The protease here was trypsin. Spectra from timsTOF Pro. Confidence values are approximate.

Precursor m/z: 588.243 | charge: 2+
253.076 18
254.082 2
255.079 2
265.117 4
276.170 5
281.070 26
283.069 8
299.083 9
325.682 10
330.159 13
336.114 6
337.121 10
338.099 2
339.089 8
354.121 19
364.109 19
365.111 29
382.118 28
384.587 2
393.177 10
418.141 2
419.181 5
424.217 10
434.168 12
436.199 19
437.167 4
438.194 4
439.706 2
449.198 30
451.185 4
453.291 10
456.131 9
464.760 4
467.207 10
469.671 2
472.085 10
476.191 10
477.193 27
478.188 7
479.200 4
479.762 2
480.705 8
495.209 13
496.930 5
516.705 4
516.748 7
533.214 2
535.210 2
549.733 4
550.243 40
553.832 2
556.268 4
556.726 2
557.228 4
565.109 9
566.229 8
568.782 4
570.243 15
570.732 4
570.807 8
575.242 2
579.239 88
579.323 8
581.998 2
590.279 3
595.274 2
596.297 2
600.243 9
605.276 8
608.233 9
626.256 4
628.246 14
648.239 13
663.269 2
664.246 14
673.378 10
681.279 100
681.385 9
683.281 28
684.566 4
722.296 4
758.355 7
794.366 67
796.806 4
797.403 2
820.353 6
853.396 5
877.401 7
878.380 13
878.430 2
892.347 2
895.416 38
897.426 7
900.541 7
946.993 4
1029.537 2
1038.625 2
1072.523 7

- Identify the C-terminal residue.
  R, arginine.

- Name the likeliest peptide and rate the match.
  C(pyrocam)HTIMNC(cam)TR (highly likely)

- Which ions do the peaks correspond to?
  276.170 y2+
436.199 y3+
550.243 y4+
681.279 y5+
794.366 y6+
895.416 y7+
516.748 y8++
281.070 b2+
382.118 b3+
495.209 b4+
533.214 y4-NH3+
663.269 y5-H2O+
664.246 y5-NH3+
877.401 y7-H2O+
878.380 y7-NH3+
364.109 b3-H2O+
477.193 b4-H2O+
608.233 b5-H2O+
253.076 a2+
354.121 a3+
467.207 a4+
579.239 precursor-H2O++

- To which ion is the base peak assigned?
  At m/z 681.279: y5+, corresponding to the last 5 residues (MNCTR), charge 1+.

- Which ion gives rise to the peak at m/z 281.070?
  m/z 281.070 represents b2+, namely the first 2 residues (CH), charge 1+.

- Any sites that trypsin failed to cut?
  None.

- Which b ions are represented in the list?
  b2, b3 and b4.